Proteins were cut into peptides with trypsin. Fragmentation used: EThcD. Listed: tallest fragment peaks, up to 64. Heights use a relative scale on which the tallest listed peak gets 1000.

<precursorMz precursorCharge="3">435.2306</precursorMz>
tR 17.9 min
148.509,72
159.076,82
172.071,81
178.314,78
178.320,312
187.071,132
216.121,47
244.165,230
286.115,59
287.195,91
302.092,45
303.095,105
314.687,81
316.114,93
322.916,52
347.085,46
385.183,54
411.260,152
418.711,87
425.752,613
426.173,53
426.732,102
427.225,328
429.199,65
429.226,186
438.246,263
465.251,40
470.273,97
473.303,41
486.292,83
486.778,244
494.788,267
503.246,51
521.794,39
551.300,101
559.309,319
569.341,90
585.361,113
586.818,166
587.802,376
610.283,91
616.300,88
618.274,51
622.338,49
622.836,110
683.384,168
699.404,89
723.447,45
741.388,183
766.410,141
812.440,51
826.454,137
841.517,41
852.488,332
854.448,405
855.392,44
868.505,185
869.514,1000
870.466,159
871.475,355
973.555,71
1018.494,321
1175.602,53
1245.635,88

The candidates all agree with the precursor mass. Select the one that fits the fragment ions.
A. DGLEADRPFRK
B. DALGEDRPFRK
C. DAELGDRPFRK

Candidate C: DAELGDRPFRK. The number of matched b, y, c and z ions is 6 for A, 9 for B and 14 for C.

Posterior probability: 99%
Fragment ions: 438.246 y7^2, 494.788 y8^2, 559.309 y9^2, 287.195 z2, 486.778 z8^2, 551.300 z9^2, 586.818 z10^2, 187.071 b2, 316.114 b3, 429.199 b4, 503.246 c5, 618.274 c6, 1018.494 c9, 587.802 c10^2, 973.555 z8+H, 159.076 a2, 429.226 precursor-H2O^3
Apparently also in the isolation window: NGNVEIPK, 2+, precursor 435.74. Ions: 172.071 b2, 244.165 y2, 286.115 b3, 385.183 b4, 486.292 y4, 585.361 y5, 699.404 y6